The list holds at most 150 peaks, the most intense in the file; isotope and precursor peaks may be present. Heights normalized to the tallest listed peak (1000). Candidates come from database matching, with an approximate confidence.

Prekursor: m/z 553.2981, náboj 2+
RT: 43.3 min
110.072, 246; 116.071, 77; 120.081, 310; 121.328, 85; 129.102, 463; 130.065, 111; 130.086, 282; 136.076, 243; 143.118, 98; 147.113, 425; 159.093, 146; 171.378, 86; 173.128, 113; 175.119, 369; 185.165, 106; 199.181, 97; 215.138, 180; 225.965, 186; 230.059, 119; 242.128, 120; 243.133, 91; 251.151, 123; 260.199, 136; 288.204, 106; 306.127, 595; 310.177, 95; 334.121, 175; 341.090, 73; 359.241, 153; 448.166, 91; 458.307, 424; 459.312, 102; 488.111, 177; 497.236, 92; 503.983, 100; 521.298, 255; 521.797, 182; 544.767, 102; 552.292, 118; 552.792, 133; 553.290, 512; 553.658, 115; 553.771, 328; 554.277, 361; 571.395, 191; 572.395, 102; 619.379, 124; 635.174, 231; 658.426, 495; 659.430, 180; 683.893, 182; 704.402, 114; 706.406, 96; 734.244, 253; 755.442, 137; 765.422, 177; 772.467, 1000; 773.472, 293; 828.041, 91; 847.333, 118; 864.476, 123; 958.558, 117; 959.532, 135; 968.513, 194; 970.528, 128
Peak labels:
159.093: immonium W
175.119: y1
288.204: y2
306.127: a2
334.121: b2
359.241: y3
448.166: b3
458.307: y4
459.312: y4 isotope
521.298: prec-CH4SO^2+
521.797: prec-CH4SO^2+ isotope
571.395: y5
572.395: y5 isotope
658.426: y6
659.430: y6 isotope
755.442: y7-NH3
772.467: y7
773.472: y7 isotope
958.558: y8
Proposed sequence: M(+15.99)WNSIVALR
P(correct): 0.90
Modified residues: oxidation on M1
Formula: C49H80N14O13S
Theoretical neutral mass: 1104.5750 Da
Intensity explained: 39%
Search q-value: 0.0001
From protein: Kynurenine 3-monooxygenase (KMO, A0A2U9CD29)
Location: 461-469
Organism: Scophthalmus maximus
Measured neutral mass: 1104.582 Da
Order taken from the database: none

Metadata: The sample material stems from Scophthalmus maximus. Experimental condition: material: liver lipid droplets; time: 48 hours post-injection; treatment: PBS injection (control). Protein cleavage by trypsin. Run on Q Exactive HF, fragmented with HCD.